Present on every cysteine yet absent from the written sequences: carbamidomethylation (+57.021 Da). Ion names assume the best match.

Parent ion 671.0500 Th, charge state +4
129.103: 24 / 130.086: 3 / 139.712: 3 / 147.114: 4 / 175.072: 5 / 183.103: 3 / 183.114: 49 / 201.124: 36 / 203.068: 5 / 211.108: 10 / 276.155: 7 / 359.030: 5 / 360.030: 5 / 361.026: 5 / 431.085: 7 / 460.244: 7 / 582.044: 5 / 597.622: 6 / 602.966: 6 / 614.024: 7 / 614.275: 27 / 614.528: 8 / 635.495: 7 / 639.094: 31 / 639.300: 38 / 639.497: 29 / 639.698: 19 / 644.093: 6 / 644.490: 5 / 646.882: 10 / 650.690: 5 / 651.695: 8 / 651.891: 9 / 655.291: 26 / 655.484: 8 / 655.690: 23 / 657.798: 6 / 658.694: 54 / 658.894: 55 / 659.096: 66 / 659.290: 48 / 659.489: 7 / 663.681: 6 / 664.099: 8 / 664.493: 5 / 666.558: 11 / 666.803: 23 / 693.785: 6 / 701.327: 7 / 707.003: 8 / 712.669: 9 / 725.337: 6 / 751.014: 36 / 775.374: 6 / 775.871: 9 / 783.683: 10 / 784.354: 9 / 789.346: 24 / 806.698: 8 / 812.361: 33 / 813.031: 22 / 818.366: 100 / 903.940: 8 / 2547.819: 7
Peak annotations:
- y20³⁺, 818.37
- y18³⁺, 751.01
- a2, 201.12
- y19³⁺, 789.35
- y1-H2O, 129.10
- p-NH3⁴⁺, 666.80
- p-H2O⁴⁺, 666.56
- b2-H2O, 211.11
- y17³⁺, 712.67
- y12²⁺ isotope, 775.87
- y14²⁺, 903.94
- y20⁴⁺, 614.02
- y7²⁺, 460.24
- y2, 276.16
- y12²⁺, 775.37
- y14³⁺, 602.97
- y1, 147.11
- y1-NH3, 130.09
Best match: EVSDDEAEEKEDKEEEKEKEEK
Posterior probability: 0.90
Modifications: none; Monoisotopic mass: 2680.1723 Da; Precursor mass error: -0.5 ppm; Matched intensity: 31%; Species: Homo sapiens; Observed mass: 2680.171 Da

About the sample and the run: The analysed material came from Homo sapiens. Enzyme: trypsin. Note that fragmentation was by HCD.